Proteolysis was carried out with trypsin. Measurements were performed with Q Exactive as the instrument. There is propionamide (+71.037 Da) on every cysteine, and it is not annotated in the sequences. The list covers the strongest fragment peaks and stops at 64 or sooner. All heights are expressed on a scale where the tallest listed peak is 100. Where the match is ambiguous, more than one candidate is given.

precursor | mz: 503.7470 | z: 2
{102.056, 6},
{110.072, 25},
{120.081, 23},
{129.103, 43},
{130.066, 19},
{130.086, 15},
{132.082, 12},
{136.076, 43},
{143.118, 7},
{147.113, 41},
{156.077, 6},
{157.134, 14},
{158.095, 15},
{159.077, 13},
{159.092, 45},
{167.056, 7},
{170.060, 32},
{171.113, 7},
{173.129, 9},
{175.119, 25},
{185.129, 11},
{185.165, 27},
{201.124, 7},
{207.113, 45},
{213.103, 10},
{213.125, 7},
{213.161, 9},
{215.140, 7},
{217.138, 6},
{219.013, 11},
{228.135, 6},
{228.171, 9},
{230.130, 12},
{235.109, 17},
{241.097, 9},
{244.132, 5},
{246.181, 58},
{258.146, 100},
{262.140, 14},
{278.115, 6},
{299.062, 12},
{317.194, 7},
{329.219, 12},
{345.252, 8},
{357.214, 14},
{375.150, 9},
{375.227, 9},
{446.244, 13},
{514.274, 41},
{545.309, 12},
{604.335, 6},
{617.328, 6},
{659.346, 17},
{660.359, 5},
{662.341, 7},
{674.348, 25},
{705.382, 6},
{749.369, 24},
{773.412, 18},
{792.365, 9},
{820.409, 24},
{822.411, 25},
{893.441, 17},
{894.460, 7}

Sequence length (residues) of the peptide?
The peptide has 9 residues.

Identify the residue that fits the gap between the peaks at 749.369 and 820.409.
Gap: 71.040 | Match: alanine (A) | Residue mass: 71.037

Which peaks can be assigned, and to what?
y1	147.113
y2	262.140
y3	375.227
y6	662.341
y7	749.369
y8	820.409
y1-H2O	129.103
y1-NH3	130.086
y2-H2O	244.132
y3-H2O	357.214
a2	230.130
imm E	102.056
imm W	159.092

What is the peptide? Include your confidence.
WASSEALDK (confidence 0.99)
Likely also present: IAYNVEAAR, charge 2, m/z 503.77; its peaks: y1 175.119, b2 185.129, y3 317.194, y5 545.309, y6 659.346, y7 822.411